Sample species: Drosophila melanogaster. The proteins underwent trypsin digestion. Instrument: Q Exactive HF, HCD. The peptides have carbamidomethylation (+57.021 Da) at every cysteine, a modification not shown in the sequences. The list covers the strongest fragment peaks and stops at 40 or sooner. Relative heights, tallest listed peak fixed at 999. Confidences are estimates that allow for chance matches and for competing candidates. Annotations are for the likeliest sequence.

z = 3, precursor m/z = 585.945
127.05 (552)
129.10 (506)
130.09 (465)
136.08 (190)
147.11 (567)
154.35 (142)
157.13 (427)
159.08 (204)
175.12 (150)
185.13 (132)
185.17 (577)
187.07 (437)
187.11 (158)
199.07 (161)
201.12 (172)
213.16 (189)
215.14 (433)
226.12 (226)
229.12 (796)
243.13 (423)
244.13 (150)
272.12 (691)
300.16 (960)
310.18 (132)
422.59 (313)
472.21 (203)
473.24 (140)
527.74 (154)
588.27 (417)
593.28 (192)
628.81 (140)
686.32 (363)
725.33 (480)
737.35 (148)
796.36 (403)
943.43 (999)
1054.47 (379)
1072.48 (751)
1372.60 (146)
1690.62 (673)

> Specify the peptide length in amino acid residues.
15 residues long.

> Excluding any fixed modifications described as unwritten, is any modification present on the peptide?
No.

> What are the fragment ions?
  147.11 y1
  310.18 y2
  473.24 y3
  588.27 y4
  725.33 y5
  796.36 y6
  943.43 y7
  472.21 y7^2
  1072.48 y8
  593.28 y9^2
  628.81 y10^2
  686.32 y11^2
  272.12 b3
  129.10 y1-H2O
  130.09 y1-NH3
  1054.47 y8-H2O
  527.74 y8-H2O^2
  244.13 a3
  157.13 int. AL-CO
  159.08 int. DA-CO
  185.13 int. AL
  185.17 int. VI-CO
  187.07 int. DA
  201.12 int. ID-CO
  213.16 int. VI
  215.14 int. LE-CO
  229.12 int. ID
  243.13 int. LE
  300.16 int. IDA
  136.08 imm(Y)

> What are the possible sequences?
GDVIDALEFAHDYYK, almost certain, 99%

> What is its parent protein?
GH05406p (mRpS30, Q9VXP3), residues 139 to 153.